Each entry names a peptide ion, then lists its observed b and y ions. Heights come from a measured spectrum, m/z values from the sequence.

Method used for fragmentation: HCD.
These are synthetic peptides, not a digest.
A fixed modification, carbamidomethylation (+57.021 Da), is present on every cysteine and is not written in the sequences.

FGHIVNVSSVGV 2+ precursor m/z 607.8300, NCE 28
118.086(17) <y1>,175.108(100) <y2>,274.176(34) <y3>,
334.679(3) <b6(2+)>,342.156(11) <b3>,361.208(10) <y4>,
384.214(23) <b7(2+)>,427.730(13) <b8(2+)>,448.240(14) <y5>,
455.240(19) <b4>,471.246(19) <b9(2+)>,520.780(5) <b10(2+)>,
547.309(2) <y6>,549.291(12) <b11(2+)>,554.309(25) <b5>,
661.352(2) <y7>,668.352(22) <b6>,767.420(58) <b7>,
854.452(28) <b8>,941.484(70) <b9>,1040.552(24) <b10>,
1097.574(22) <b11>

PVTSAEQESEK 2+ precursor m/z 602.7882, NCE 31
147.113(4) <y1>,197.128(38) <b2>,298.176(11) <b3>,
363.187(8) <y3>,385.208(2) <b4>,456.245(1) <b5>,
492.230(6) <y4>,585.288(1) <b6>,620.289(6) <y5>,
749.331(8) <y6>,820.368(12) <y7>,907.400(27) <y8>,
1008.448(100) <y9>,1107.516(19) <y10>

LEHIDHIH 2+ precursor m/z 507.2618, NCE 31
156.077(100) <y1>,243.134(8) <b2>,269.161(15) <y2>,
373.185(2) <b6(2+)>,380.193(26) <b3>,386.198(85) <y6(2+)>,
406.220(8) <y3>,450.720(14) <y7(2+)>,493.277(5) <b4>,
521.247(16) <y4>,608.304(9) <b5>,634.331(20) <y5>,
745.363(22) <b6>,771.390(16) <y6>,858.447(14) <b7>,
900.432(2) <y7>

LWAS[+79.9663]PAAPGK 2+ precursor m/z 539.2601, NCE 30
147.113(13) <y1>,204.134(7) <y2>,300.171(56) <b2>,
301.187(100) <y3>,371.208(3) <b3>,372.224(16) <y4>,
443.261(2) <y5>,482.718(16) <y9(2+)>,540.314(56) <y6>,
707.312(14) <y7>,778.349(49) <y8>,964.429(9) <y9>

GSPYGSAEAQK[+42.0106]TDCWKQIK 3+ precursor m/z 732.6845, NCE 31
145.061(3) <b2>,147.113(16) <y1>,260.197(4) <y2>,
388.255(5) <y3>,516.350(6) <y4>,688.853(3) <y10(2+)>,
724.372(19) <y11(2+)>,788.893(5) <y12(2+)>,824.412(17) <y13(2+)>,
862.460(11) <y6>,867.928(16) <y14(2+)>,896.438(100) <y15(2+)>,
977.487(18) <y7>,977.970(56) <y16(2+)>,1026.496(13) <y17(2+)>,
1078.535(27) <y8>,1248.641(12) <y9>,1376.699(4) <y10>

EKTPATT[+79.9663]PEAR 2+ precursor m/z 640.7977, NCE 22
175.119(3) <y1>,246.156(14) <y2>,258.145(20) <b2>,
359.193(53) <b3>,461.705(10) <y8(2+)>,472.251(35) <y4>,
512.229(20) <y9(2+)>,527.282(4) <b5>,576.276(7) <y10(2+)>,
653.265(6) <y5>,754.313(5) <y6>,809.344(6) <b7>,
825.350(7) <y7>,922.403(100) <y8>,1023.451(32) <y9>,
1035.439(10) <b9>

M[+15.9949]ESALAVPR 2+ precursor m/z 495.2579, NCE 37
175.119(19) <y1>,272.172(57) <y2>,277.085(35) <b2>,
278.184(1) <y5(2+)>,364.117(11) <b3>,371.240(26) <y3>,
435.154(2) <b4>,442.277(85) <y4>,555.361(54) <y5>,
626.398(61) <y6>,713.430(100) <y7>,842.473(21) <y8>

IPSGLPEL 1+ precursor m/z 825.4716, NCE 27
211.144(6) <b2>,261.145(2) <y2>,298.176(2) <b3>,
355.198(69) <b4>,358.197(100) <y3>,468.282(95) <b5>,
471.281(6) <y4>,565.334(4) <b6>,694.377(13) <b7>,
712.388(28) <y7>

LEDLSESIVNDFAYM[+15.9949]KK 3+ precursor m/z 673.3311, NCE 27
147.113(20) <y1>,243.134(94) <b2>,358.161(70) <b3>,
471.245(12) <b4>,516.745(14) <y8(2+)>,558.277(8) <b5>,
566.279(18) <y9(2+)>,585.307(5) <y4>,656.344(5) <y5>,
666.337(24) <y11(2+)>,687.320(6) <b6>,730.858(16) <y12(2+)>,
774.374(74) <y13(2+)>,830.916(16) <y14(2+)>,887.436(12) <b8>,
888.430(100) <y15(2+)>,952.951(27) <y16(2+)>,1032.482(99) <y8>,
1131.550(67) <y9>,1244.634(13) <y10>,1331.666(18) <y11>

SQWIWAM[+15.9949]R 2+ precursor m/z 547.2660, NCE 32
175.119(9) <y1>,216.098(100) <b2>,322.154(3) <y2>,
393.191(18) <y3>,402.177(30) <b3>,439.721(1) <y6(2+)>,
579.271(70) <y4>,692.355(40) <y5>,878.434(54) <y6>

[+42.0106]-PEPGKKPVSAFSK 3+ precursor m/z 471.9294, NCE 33
147.113(19) <y1>,234.145(37) <y2>,269.113(13) <b2>,
368.205(10) <y7(2+)>,381.213(19) <y3>,432.253(5) <y8(2+)>,
452.250(10) <y4>,496.300(3) <y9(2+)>,524.811(16) <y10(2+)>,
539.282(35) <y5>,573.338(100) <y11(2+)>,637.859(6) <y12(2+)>,
638.351(14) <y6>,679.377(3) <b6>,735.404(90) <y7>,
863.499(19) <y8>,991.594(2) <y9>,1048.615(7) <y10>

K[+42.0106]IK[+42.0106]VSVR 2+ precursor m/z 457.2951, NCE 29
175.119(13) <y1>,274.187(5) <y2>,284.197(42) <b2>,
315.700(3) <y5(2+)>,361.219(22) <y3>,372.242(33) <y6(2+)>,
454.302(13) <b3>,460.288(53) <y4>,553.371(5) <b4>,
630.393(100) <y5>,640.403(2) <b5>,743.477(98) <y6>

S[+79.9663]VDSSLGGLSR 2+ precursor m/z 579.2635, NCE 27
175.119(12) <y1>,262.151(11) <y2>,267.074(8) <b2>,
375.235(6) <y3>,382.101(8) <b3>,432.257(30) <y4>,
469.133(5) <b4>,489.278(100) <y5>,602.362(50) <y6>,
689.394(47) <y7>,776.426(74) <y8>,891.453(90) <y9>